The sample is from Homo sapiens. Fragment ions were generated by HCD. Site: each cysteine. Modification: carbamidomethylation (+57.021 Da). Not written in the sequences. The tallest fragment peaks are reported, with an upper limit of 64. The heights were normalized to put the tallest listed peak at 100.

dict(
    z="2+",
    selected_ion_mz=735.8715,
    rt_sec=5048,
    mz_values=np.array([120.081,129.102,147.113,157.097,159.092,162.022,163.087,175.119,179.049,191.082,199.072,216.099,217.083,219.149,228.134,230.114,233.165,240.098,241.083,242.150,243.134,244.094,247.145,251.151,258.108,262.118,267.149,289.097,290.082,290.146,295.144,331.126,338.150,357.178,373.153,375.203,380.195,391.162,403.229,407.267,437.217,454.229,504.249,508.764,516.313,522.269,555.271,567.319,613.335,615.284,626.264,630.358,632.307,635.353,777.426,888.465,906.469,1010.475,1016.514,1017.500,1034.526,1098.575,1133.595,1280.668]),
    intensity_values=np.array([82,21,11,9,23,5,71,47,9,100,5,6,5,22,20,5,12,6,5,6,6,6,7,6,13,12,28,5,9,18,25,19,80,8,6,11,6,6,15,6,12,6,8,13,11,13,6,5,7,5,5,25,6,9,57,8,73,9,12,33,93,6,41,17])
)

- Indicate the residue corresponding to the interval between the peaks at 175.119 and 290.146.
  The spacing of 115.027 matches aspartate (D), whose residue mass is 115.027.

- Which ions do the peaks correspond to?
  - 175.12: y1 +R
- 290.15: y2 +D
- 403.23: y3 +I
- 516.31: y4 +L
- 630.36: y5 +N
- 777.43: y6 +F
- 906.47: y7 +E
- 1034.53: y8 +Q
- 1133.60: y9 +V
- 1280.67: y10 +F
- 191.08: b1 +[Carbamyl]-F
- 338.15: b2 +F
- 437.22: b3 +V
- 613.34: y5-NH3
- 888.47: y7-H2O
- 1016.51: y8-H2O
- 1017.50: y8-NH3
- 508.76: y8-H2O²⁺
- 163.09: a1
- 219.15: internal FV-CO
- 228.13: internal VQ
- 230.11: internal QE-CO
- 240.10: internal QE-H2O
- 247.15: internal FV
- 258.11: internal QE
- 262.12: internal FN
- 357.18: internal VQE
- 373.15: internal EFN-H2O
- 375.20: internal FVQ
- 391.16: internal EFN
- 120.08: imm. F

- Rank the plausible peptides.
  [Carbamyl]-FFVQEFNLIDR
Match probability: 99%
Alternatives: -

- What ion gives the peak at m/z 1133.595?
  The signal at m/z 1133.595 corresponds to y9, namely the last 9 residues (VQEFNLIDR), charge 1+.